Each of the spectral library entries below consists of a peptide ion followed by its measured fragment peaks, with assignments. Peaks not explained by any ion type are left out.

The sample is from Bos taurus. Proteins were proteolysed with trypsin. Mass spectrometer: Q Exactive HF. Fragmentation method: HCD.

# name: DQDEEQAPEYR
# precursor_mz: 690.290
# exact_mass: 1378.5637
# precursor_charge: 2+
# m/z (Th);int;label
175.119;184;y1
216.098;109;a2
226.082;114;b2-18
227.066;179;b2-17
244.093;396;b2
245.076;95;DE internal
259.091;61;EE internal
338.183;256;y2
342.094;106;b3-17
359.120;257;b3
488.163;126;b4
564.278;999;y4
635.317;588;y5
746.350;94;y6-17
763.371;462;y6
874.398;150;y7-18
892.416;374;y7
1003.444;73;y8-18
1021.452;216;y8
1136.481;613;y9
Confidence: 0.99

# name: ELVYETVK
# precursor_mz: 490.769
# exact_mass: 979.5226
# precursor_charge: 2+
# m/z (Th);int;label
147.113;456;y1
215.139;663;a2
225.124;119;b2-18
243.135;161;b2
246.181;95;y2
347.229;173;y3
369.706;93;y6^2
476.271;311;y4
639.335;999;y5
738.402;527;y6
Confidence: 0.99

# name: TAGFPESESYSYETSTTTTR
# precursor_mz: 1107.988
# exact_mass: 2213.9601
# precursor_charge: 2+
# m/z (Th);int;label
145.097;44;a2
173.092;138;b2
175.119;29;y1
199.107;38;PE-28 internal
227.102;144;PE internal
230.113;374;b3
276.166;51;y2
314.134;93;PES internal
349.187;364;a4
377.181;90;b4
443.176;117;PESE internal
456.218;36;b5-18
478.258;89;y4
530.209;35;PESES internal
579.310;99;y5
585.271;39;b6-18
666.344;144;y6
767.384;183;y7
896.434;185;y8
910.893;182;y16-18^2
919.899;999;y16^2
993.435;102;y17^2
1059.495;170;y9
1098.975;60;precursor-18^2
1146.523;383;y10
1309.584;234;y11
1396.629;382;y12
1525.673;131;y13
1612.699;231;y14
1741.727;95;y15
1820.790;47;y16-18
1838.806;632;y16
Confidence: 0.99

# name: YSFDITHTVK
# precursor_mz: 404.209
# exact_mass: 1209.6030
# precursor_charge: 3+
# m/z (Th);int;label
147.113;999;y1
223.108;509;a2
246.179;175;y2
251.102;265;b2
347.229;192;y3
407.227;195;y7^2
480.758;244;y8^2
484.283;252;y4
524.277;322;y9^2
585.334;770;y5
698.421;357;y6
813.453;912;y7
Confidence: 0.99

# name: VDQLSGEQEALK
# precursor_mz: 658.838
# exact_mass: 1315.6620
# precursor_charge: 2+
# m/z (Th);int;label
147.113;181;y1
173.129;60;LS-28 internal
187.107;89;a2
197.092;49;b2-18
201.123;59;LS internal
214.155;46;QL-28 internal
215.102;163;b2
242.149;50;QL internal
244.093;174;DQ internal
260.197;57;y2
331.233;62;y3
343.161;530;b3
357.176;75;DQL internal
428.249;53;a4
456.243;60;b4
460.275;41;y4
542.783;177;y10-18^2
588.338;79;y5
717.376;66;y6
774.402;359;y7
861.432;999;y8
974.517;401;y9
1085.542;95;y10-17
1102.578;63;y10
1217.589;42;y11
Confidence: 0.99